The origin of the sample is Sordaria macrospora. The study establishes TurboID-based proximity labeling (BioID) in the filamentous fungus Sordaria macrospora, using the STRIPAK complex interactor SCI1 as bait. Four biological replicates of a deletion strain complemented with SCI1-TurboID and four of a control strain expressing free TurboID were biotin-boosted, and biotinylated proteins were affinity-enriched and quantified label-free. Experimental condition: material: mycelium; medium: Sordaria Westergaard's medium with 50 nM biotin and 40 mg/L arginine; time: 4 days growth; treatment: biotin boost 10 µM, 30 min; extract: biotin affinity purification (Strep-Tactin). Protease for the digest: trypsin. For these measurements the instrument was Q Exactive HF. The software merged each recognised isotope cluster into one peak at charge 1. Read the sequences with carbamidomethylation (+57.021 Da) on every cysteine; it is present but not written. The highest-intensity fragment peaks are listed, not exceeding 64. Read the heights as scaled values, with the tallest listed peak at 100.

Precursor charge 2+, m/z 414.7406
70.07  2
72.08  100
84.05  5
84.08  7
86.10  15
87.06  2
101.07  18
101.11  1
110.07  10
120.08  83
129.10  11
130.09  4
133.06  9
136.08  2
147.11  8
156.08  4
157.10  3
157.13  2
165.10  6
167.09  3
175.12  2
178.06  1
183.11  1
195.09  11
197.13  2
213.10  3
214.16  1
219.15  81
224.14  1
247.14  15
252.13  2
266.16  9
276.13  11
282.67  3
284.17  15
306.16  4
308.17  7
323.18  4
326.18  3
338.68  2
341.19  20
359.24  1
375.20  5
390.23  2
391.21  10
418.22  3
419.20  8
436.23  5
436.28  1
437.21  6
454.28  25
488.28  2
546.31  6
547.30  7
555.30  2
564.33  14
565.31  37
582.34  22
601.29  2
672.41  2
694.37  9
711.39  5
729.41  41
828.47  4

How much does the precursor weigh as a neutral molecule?
827.467 Da. Working: subtract the proton mass 1.00728 from the m/z, then multiply by 2.

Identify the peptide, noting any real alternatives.
VFQLGHK - 99%

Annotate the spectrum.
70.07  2 n/a
72.08  100 imm(V)
84.05  5 imm(Q-NH3)
84.08  7 imm(K-NH3)
86.10  15 imm(L/I)
87.06  2 n/a
101.07  18 imm(Q)
101.11  1 imm(K)
110.07  10 imm(H)
120.08  83 imm(F)
129.10  11 y1-H2O+
130.09  4 y1-NH3+
133.06  9 n/a
136.08  2 n/a
147.11  8 y1+
156.08  4 n/a
157.10  3 n/a
157.13  2 n/a
165.10  6 n/a
167.09  3 internal GH-CO
175.12  2 n/a
178.06  1 n/a
183.11  1 n/a
195.09  11 internal GH
197.13  2 n/a
213.10  3 n/a
214.16  1 n/a
219.15  81 a2+
224.14  1 n/a
247.14  15 b2+
252.13  2 n/a
266.16  9 y2-H2O+
276.13  11 internal FQ
282.67  3 n/a
284.17  15 y2+
306.16  4 n/a
308.17  7 internal LGH
323.18  4 y3-H2O+
326.18  3 n/a
338.68  2 n/a
341.19  20 y3+
359.24  1 n/a
375.20  5 b3+
390.23  2 n/a
391.21  10 n/a
418.22  3 n/a
419.20  8 n/a
436.23  5 internal QLGH
436.28  1 n/a
437.21  6 n/a
454.28  25 y4+
488.28  2 b4+
546.31  6 n/a
547.30  7 n/a
555.30  2 n/a
564.33  14 n/a
565.31  37 y5-NH3+
582.34  22 y5+
601.29  2 n/a
672.41  2 n/a
694.37  9 n/a
711.39  5 n/a
729.41  41 y6+
828.47  4 precursor+

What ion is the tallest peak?
Ion imm(V) is the peak at m/z 72.08: the immonium ion of valine.

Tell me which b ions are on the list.
b2, b3 and b4.